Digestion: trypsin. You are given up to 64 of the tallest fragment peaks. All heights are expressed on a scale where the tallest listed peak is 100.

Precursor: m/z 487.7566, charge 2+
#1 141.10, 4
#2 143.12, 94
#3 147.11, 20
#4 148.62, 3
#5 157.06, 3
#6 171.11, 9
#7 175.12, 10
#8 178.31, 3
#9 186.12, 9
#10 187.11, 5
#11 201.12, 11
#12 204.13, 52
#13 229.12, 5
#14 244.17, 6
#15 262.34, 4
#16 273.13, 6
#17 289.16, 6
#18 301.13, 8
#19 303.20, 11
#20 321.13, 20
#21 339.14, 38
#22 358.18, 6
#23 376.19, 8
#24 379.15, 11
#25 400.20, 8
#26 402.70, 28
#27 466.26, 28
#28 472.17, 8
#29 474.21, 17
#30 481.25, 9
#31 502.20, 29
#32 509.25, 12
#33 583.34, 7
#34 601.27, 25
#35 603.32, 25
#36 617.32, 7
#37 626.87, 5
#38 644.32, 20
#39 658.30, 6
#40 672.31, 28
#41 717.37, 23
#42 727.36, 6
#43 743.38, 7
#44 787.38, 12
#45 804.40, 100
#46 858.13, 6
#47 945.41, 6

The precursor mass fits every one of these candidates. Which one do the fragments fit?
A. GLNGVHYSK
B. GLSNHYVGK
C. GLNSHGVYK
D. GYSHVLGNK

Answer: B
In terms of matched b and y ions, the counts are 4 for A, 11 for B, 7 for C and 1 for D.

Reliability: very high, 99%
Annotation: 143.12 [a2] | 147.11 [y1] | 171.11 [b2] | 186.12 [y2-H2O] | 187.11 [y2-NH3] | 201.12 [internal LS] | 204.13 [y2] | 273.13 [internal HY-CO] | 301.13 [internal HY] | 303.20 [y3] | 321.13 [internal SNH-H2O] | 339.14 [internal SNH] | 400.20 [internal HYV] | 402.70 [y7++] | 466.26 [y4] | 481.25 [a5] | 502.20 [internal SNHY] | 509.25 [b5] | 603.32 [y5] | 644.32 [a6] | 672.31 [b6] | 717.37 [y6] | 804.40 [y7]